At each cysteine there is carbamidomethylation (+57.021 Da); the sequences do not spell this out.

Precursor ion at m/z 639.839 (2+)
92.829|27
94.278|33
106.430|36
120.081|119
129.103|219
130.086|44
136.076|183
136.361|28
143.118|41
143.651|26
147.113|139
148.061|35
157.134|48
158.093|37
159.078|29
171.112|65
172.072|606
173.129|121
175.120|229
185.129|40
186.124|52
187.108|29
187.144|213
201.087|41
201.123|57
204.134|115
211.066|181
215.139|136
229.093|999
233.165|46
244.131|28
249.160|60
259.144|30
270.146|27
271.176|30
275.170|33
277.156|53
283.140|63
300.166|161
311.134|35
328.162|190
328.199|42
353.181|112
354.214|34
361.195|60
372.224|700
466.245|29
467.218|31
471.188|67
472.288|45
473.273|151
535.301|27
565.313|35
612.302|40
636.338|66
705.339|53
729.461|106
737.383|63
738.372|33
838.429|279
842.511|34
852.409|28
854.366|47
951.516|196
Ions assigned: [(147.113, "y1 +K"), (204.134, "y2 +G"), (275.170, "y3 +A"), (372.224, "y4 +P"), (473.273, "y5 +T"), (636.338, "y6 +Y"), (737.383, "y7 +T"), (838.429, "y8 +T"), (951.516, "y9 +I"), (172.072, "b2 +NG"), (229.093, "b3 +G"), (328.162, "b4 +V"), (129.103, "y1-18"), (130.086, "y1-17"), (186.124, "y2-18"), (187.108, "y2-17"), (354.214, "y4-18"), (311.134, "b4-17"), (300.166, "a4"), (187.144, "internal-IT-28"), (215.139, "internal-IT"), (270.146, "internal-TPA"), (136.076, "immonium Y")]
Putative peptide: NGGVITTYTPAGK
Conf.: 99%
Other contenders: none
Modifications: none
Formula: C56H91N15O19
Intensity explained: 67%
Bonds covered: 11 of 12
Measured neutral mass: 1277.663 Da
Residues the ladder does not order: N1-G2

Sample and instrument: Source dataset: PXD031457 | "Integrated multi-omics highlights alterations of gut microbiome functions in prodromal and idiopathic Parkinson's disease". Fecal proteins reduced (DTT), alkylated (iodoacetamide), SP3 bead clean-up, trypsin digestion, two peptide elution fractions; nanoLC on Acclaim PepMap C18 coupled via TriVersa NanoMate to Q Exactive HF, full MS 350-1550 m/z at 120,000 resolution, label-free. Sample conditions: organism: human gut metagenome; material: feces; clinical group: idiopathic REM sleep behaviour disorder. Proteins were subjected to digestion with trypsin. Data acquired on Q Exactive HF.